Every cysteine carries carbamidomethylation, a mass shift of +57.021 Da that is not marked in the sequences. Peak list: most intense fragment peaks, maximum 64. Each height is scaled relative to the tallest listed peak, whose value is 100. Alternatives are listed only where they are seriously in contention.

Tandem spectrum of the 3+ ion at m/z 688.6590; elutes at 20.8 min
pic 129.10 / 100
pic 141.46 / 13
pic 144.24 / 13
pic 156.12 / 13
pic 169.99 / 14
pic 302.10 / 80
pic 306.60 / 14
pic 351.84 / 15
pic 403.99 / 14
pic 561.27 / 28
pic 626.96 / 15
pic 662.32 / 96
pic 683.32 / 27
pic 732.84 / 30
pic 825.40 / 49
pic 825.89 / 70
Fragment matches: 561.27 [y6] | 662.32 [y7 +T] | 732.84 [y15^2] | 825.40 [y17^2 +GK] | 302.10 [b3 +ADD]
What it could be:
1. ADDLGKGGNEESTKTGNAGSR, 0.90
Modified residues: none | Calculated monoisotopic mass: 2062.9516 Da | Matched intensity: 48% | Bonds covered: 5 of 20 | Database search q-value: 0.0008 | Protein match: Superoxide dismutase [Cu-Zn] (SOD1, P00441) | Protein's organism: Homo sapiens | Residues the ladder does not order: A1-D3, G5-K6, G7-K14, G16-R21

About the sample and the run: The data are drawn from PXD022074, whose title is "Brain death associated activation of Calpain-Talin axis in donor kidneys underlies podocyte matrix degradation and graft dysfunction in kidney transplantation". Organism(s): Homo sapiens. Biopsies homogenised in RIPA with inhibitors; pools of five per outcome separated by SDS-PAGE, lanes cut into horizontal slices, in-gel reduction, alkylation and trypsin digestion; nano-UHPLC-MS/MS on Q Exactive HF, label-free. The sample: run type: fraction series; material: kidney cortex biopsy, pooled; fraction: gel slice 18. Digested with trypsin. The instrument used was Q Exactive HF.